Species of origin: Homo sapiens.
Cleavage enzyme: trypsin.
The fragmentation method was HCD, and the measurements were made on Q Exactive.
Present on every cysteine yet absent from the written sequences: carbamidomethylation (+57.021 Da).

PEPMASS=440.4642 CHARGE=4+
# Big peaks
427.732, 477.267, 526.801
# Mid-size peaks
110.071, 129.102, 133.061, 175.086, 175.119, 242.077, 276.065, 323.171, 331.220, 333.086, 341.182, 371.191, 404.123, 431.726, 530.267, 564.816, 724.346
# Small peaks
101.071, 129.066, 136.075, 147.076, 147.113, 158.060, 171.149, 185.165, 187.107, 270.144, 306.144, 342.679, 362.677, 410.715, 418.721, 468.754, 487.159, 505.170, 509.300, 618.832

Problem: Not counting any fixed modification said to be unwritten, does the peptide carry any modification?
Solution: Yes, the peptide has oxidation on W6.

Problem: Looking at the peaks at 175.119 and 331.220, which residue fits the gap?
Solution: The match is arginine (R): gap 156.101, residue mass 156.101.

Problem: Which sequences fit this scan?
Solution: DCGATW(+15.99)VVLGHSERR
Assignment confidence: 90%

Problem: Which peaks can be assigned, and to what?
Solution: 175.12 (y1), 331.22 (y2), 342.68 (y5^2+), 371.19 (y6^2+), 427.73 (y7^2+), 477.27 (y8^2+), 526.80 (y9^2+), 276.07 (b2), 333.09 (b3), 404.12 (b4), 505.17 (b5), 530.27 (y4-NH3), 724.35 (y6-NH3), 362.68 (y6-NH3^2+), 468.75 (y8-NH3^2+), 618.83 (y10-H2O^2+), 487.16 (b5-H2O), 101.07 (int. GA-CO), 129.07 (int. GA), 110.07 (imm H)